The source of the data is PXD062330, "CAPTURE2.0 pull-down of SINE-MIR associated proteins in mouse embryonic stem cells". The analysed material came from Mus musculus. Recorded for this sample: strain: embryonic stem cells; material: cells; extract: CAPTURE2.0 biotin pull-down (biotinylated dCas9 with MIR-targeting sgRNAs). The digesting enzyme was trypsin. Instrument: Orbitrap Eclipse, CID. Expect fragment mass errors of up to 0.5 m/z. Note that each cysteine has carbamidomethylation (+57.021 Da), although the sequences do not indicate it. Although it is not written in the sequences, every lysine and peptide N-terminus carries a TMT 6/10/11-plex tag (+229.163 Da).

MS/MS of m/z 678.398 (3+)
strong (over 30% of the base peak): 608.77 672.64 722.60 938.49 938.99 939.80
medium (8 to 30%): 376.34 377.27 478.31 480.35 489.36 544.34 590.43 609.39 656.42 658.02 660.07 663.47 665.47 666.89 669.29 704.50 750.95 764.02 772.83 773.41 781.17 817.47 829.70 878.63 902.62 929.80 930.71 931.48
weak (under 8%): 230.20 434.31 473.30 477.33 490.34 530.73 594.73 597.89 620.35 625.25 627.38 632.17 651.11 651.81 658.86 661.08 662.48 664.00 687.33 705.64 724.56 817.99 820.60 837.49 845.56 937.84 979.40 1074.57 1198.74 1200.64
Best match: NEKEQELNTLK (confidence 99%)
Formula: C80[13C]12H156N19[15N]3O28
Calculated mass: 2032.1773 Da
Explained intensity: 40%
Bonds covered: 9 of 10
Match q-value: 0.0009
From protein: DNA topoisomerase 2-alpha (Top2a, Q01320)
Species: Mus musculus
Labelled peaks:
376.34 → y1
473.30 → b2
480.35 → b4^2
489.36 → y2
490.34 → y2 13C
544.34 → b5^2
590.43 → y3
608.77 → b6^2
656.42 → b7-H2O^2
665.47 → b7^2
672.64 → p-H2O^3
704.50 → y4
705.64 → y4 13C
722.60 → b8^2
764.02 → b9-H2O^2
773.41 → b9^2
781.17 → y9^2
817.47 → y5
820.60 → b10-H2O^2
829.70 → b10^2
845.56 → y10^2
1074.57 → y7
1198.74 → b6-H2O